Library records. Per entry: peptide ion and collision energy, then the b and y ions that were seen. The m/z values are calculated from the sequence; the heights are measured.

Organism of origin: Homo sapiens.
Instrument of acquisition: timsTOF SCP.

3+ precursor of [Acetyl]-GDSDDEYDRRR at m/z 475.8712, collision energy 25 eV
301.678 [336] [y4^2]
331.220 [150] [y2]
383.209 [507] [y5^2]
447.731 [1000] [y6^2]
505.244 [300] [y7^2]
562.758 [493] [y8^2]
606.274 [493] [y9^2]
663.787 [579] [y10^2]

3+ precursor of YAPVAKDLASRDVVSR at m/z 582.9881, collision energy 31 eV
235.108 [149] [b2]
315.684 [173] [b6^2]
332.160 [190] [b3]
431.229 [136] [b4]
460.288 [573] [y4]
501.788 [319] [y9^2]
502.266 [376] [b5]
508.774 [64] [b10^2]
559.302 [275] [y10^2]
575.315 [349] [y5]
623.349 [281] [y11^2]
644.338 [31] [b12^2]
658.868 [759] [y12^2]
708.402 [569] [y13^2]
731.416 [98] [y6]
745.388 [166] [b7]
756.928 [1000] [y14^2]
792.447 [576] [y15^2]
818.448 [203] [y7]
858.472 [102] [b8]

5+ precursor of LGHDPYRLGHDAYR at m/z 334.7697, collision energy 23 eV
338.182 [800] [y2]
409.219 [494] [y3]
423.199 [1000] [b4]
505.264 [600] [b9^2]
520.251 [424] [b5]
524.246 [741] [y4]
575.791 [553] [y9^2]
661.305 [341] [y5]
831.411 [388] [y7]

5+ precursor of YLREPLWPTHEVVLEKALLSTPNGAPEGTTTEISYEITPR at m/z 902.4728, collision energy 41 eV
272.172 [483] [y2]
373.219 [1000] [y3]
433.224 [787] [y7^2]
479.761 [832] [b7^2]
486.303 [551] [y4]
528.287 [528] [b8^2]
615.346 [955] [y5]
711.862 [753] [b11^2]
761.396 [978] [b12^2]
810.930 [472] [b13^2]
865.441 [461] [y7]
867.472 [573] [b14^2]
931.994 [652] [b15^2]
958.515 [629] [b7]
978.525 [292] [y8]

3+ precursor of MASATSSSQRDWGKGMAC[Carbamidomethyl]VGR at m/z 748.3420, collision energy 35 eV
203.085 [479] [b2]
290.117 [896] [b3]
331.209 [896] [y3]
361.154 [531] [b4]
462.202 [521] [b5]
468.231 [771] [y9^2]
491.239 [677] [y4]
561.271 [844] [y10^2]
562.277 [625] [y5]
693.317 [312] [y6]
750.339 [729] [y7]
775.854 [646] [b15^2]
804.380 [1000] [y14^2]
847.896 [490] [y15^2]
891.412 [573] [y16^2]
935.455 [760] [y9]
941.936 [385] [y17^2]
977.455 [688] [y18^2]
1020.971 [542] [y19^2]
1056.489 [479] [y20^2]
1308.564 [115] [b12]

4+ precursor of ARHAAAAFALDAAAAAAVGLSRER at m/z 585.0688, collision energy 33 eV
218.624 [376] [b4^2]
289.662 [392] [b6^2]
325.180 [166] [b7^2]
330.693 [392] [y5^2]
365.204 [398] [b3]
398.714 [321] [b8^2]
408.738 [265] [y7^2]
434.233 [497] [b9^2]
436.242 [182] [b4]
444.257 [315] [y8^2]
479.775 [370] [y9^2]
507.279 [265] [b5]
515.294 [470] [y10^2]
548.288 [354] [b11^2]
550.812 [298] [y11^2]
578.316 [298] [b6]
586.331 [381] [y12^2]
621.849 [536] [y13^2]
649.353 [221] [b7]
660.379 [243] [y5]
679.363 [1000] [y14^2]
717.400 [182] [y6]
735.905 [370] [y15^2]
796.421 [210] [b8]
816.469 [260] [y7]
839.445 [370] [b19^2]
867.458 [221] [b9]
887.506 [133] [y8]
958.543 [166] [y9]
1029.580 [287] [y10]

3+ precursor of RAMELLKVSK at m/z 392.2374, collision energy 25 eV
234.145 [385] [y2]
301.160 [582] [b5^2]
333.213 [188] [y3]
359.186 [779] [b3]
421.749 [615] [b7^2]
461.308 [213] [y4]
471.284 [467] [b8^2]
488.229 [1000] [b4]
574.392 [369] [y5]
601.313 [623] [b5]
687.476 [238] [y6]
714.397 [738] [b6]
842.492 [524] [b7]

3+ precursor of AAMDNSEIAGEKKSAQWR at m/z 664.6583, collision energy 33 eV
274.122 [247] [b3]
361.198 [189] [y2]
388.214 [198] [y6^2]
389.149 [428] [b4]
452.262 [288] [y7^2]
489.257 [321] [y3]
503.192 [193] [b5]
545.294 [354] [y9^2]
560.294 [169] [y4]
580.812 [317] [y10^2]
637.354 [284] [y11^2]
647.326 [313] [y5]
673.324 [144] [b13^2]
701.875 [214] [y12^2]
719.266 [214] [b7]
745.392 [342] [y13^2]
775.421 [284] [y6]
802.413 [1000] [y14^2]
859.926 [786] [y15^2]
903.516 [99] [y7]
909.428 [37] [b17^2]
925.447 [169] [y16^2]
960.965 [193] [y17^2]
1089.580 [99] [y9]
1160.617 [53] [y10]

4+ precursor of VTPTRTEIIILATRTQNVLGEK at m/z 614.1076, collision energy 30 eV
201.123 [425] [b2]
333.177 [478] [y3]
446.261 [469] [y4]
506.295 [513] [b9^2]
562.837 [965] [b10^2]
573.317 [664] [y10^2]
608.836 [805] [y11^2]
665.378 [876] [y12^2]
721.920 [761] [y13^2]
778.462 [575] [y14^2]
783.472 [159] [b14^2]
785.415 [1000] [b7]
835.004 [584] [y15^2]
898.499 [345] [b8]
1011.583 [327] [b9]